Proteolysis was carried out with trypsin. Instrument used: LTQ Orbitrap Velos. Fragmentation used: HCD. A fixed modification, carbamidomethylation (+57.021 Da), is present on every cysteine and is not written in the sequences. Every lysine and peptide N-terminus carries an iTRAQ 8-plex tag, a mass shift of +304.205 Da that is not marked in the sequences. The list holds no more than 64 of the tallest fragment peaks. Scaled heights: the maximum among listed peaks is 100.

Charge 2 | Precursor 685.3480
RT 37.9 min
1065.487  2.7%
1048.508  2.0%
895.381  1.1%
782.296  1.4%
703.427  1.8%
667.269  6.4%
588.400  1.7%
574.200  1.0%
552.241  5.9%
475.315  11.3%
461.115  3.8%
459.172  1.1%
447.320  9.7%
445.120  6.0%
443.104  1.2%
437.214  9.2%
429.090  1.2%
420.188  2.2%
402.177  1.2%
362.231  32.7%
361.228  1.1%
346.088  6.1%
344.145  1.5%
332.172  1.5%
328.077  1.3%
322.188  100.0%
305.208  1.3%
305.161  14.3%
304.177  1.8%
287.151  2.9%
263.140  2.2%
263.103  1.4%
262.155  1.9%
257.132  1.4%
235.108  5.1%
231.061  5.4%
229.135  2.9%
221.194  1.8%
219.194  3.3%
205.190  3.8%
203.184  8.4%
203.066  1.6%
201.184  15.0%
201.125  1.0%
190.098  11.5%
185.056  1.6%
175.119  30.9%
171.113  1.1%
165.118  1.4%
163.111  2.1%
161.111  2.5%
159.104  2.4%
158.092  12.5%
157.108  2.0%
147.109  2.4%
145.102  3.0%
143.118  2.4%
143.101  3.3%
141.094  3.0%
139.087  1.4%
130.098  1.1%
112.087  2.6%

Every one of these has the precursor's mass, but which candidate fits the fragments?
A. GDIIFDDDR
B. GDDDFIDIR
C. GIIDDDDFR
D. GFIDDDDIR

Selected: C, GIIDDDDFR. Counting the matched b and y ions gives 4 for A, 2 for B, 12 for C and 2 for D.

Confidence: near certain, 99%
Identified fragments:
- Imm-R-NH3, 112.087
- y1-H2O, 157.108
- y1-NH3, 158.092
- y1, 175.119
- DD-CO internal, 203.066
- DD internal, 231.061
- DF-CO internal, 235.108
- DF internal, 263.103
- y2-H2O, 304.177
- y2-NH3, 305.161
- intact tag, 305.208
- y2, 322.188
- IDD internal, 344.145
- DDD internal, 346.088
- b1, 362.231
- y3-NH3, 420.188
- y3, 437.214
- a2, 447.320
- IDDD internal, 459.172
- DDDD internal, 461.115
- b2, 475.315
- y4, 552.241
- b3, 588.400
- y5, 667.269
- b4, 703.427
- y6, 782.296
- y7, 895.381
- b7, 1048.508